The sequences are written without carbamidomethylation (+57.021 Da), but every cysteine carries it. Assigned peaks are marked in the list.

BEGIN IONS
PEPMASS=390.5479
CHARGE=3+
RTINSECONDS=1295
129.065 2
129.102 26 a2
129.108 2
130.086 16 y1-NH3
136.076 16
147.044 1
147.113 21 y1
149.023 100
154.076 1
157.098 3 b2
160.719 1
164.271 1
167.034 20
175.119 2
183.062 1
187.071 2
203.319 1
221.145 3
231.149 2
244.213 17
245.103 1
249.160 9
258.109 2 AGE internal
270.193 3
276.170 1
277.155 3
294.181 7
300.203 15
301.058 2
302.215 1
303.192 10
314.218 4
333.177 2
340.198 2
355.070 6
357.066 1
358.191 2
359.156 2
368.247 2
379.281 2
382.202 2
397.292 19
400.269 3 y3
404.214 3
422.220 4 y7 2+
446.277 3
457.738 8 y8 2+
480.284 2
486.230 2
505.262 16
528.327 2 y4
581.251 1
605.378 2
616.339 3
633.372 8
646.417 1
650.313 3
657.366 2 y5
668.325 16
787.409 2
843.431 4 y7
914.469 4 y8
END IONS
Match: VGVAGEEQPRK (confident, 99%)
PTMs: none | Share of listed intensity explained: 22% | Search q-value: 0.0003 | Precursor neutral mass: 1168.622 Da | Stretches of unproven order: V1-G2, G5-E6, P9-R10
Probable second peptide in the scan: IYTAGEK (2+, m/z 391.21): 277.16 [b2]; 333.18 [y3]; 404.21 [y4]; 505.26 [y5]; 668.33 [y6]

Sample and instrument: Organism of origin: Entamoeba histolytica HM-1:IMSS. DSP crosslinking, anti-HA agarose immunoprecipitation, HA-peptide elution; SP3 cleanup, reduction/alkylation, on-bead trypsin digestion; nanoLC C18 reverse-phase, Orbitrap Fusion Lumos DDA with HCD; Mascot/Scaffold search. Protein digestion was performed with trypsin. Acquisition instrument: Orbitrap Fusion Lumos.